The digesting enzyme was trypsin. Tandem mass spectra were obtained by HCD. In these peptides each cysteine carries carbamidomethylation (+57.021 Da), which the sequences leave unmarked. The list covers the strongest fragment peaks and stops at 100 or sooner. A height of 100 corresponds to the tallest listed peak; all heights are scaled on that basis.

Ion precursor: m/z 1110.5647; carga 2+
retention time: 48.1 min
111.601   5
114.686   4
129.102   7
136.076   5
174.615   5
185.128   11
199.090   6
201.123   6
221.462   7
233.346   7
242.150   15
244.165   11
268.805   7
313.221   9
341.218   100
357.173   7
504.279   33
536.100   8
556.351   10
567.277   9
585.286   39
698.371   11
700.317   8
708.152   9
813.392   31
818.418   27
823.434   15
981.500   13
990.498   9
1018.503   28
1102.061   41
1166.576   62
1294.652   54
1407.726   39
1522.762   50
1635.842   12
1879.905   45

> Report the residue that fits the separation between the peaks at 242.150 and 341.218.
Observed 99.068, residue mass 99.068, matched to valine (V).

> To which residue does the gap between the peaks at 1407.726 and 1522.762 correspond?
Gap 115.036: aspartate (D), residue mass 115.027.

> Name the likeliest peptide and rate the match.
IAGVEDIDIQANSAYRYPPK
Probability correct: 99%
Could also be: none close

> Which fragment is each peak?
129.102 y1-H2O, 136.076 imm(Y), 185.128 b2, 242.150 b3, 244.165 y2, 313.221 a4, 341.218 b4, 357.173 DIQ internal, 504.279 y4, 567.277 b6-H2O, 585.286 b6, 698.371 b7, 813.392 b8, 818.418 y14(2+), 823.434 y6, 981.500 y8, 1018.503 y18(2+), 1102.061 precursor-NH3(2+), 1166.576 y10, 1294.652 y11, 1407.726 y12, 1522.762 y13, 1635.842 y14, 1879.905 b17

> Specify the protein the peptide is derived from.
E3 ubiquitin-protein ligase MGRN1 (MGRN1, O60291), residues 9 to 28.

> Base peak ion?
The identity of the m/z 341.218 peak is b4: the first 4 residues (IAGV), charge 1+.

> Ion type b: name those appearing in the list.
b2, b3, b4, b6, b7, b8 and b17.

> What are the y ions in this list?
y2, y4, y6, y8, y10, y11, y12, y13, y14 and y18.